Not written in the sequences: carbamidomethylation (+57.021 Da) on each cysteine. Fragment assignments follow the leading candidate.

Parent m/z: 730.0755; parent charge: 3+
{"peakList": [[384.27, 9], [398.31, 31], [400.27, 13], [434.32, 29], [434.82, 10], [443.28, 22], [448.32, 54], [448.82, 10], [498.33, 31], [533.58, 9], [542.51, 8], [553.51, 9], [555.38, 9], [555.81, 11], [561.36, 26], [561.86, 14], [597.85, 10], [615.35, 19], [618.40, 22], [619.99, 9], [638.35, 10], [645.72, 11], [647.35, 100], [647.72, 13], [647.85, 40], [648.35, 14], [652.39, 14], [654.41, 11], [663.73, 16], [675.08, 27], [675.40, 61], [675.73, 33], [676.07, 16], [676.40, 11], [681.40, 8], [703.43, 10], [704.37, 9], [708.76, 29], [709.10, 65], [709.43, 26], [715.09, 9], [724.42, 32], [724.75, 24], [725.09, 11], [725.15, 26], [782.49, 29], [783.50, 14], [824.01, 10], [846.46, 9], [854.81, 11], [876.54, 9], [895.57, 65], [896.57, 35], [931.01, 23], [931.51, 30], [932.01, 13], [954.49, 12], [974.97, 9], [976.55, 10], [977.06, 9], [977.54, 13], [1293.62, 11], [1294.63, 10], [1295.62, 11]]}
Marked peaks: y12^2 647.35, b10 or y17^2 895.57, b10^2 448.32, p-H2O^3 724.42, b6 498.33, y18^2 931.51, b9 782.49, b14^2 675.08, b12^2 561.36, y9 954.49, y12 1293.62, y12 13C 1294.63, b20^2 976.55, b17^2 824.01, b15^2 703.43, y3 384.27, y16^2 846.46, b7 555.38
Likeliest peptide: GAAKAVGKVIPELNGKLTGM(ox)AF
Confidence: 99%
Calculated mass: 2187.2086 Da
Share of listed intensity explained: 37%
Bonds covered: 12 of 21
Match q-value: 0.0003
Measured neutral mass: 2187.205 Da
Specificity: one end was not made by the enzyme
Order not shown by the fragments: G1-K4, A5-V6, K8-V9, P11-E12, K16-L17, T18-G19, A21-F22

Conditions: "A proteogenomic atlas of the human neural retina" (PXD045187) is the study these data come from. The sample was sourced from Homo sapiens. Proteogenomic atlas of the healthy human neural retina, combining long-read RNA sequencing, whole-genome sequencing and shotgun proteomics to find novel transcript and protein isoforms. Neural retina from three donors without visual impairment was digested with several proteases to maximise coverage and searched against a custom database of predicted novel open reading frames. Experimental condition: material: neural retina; clinical group: healthy (no visual impairment). Digest: chymotrypsin. Source instrument: timsTOF Pro 2. Fragment tolerance: 0.5 m/z.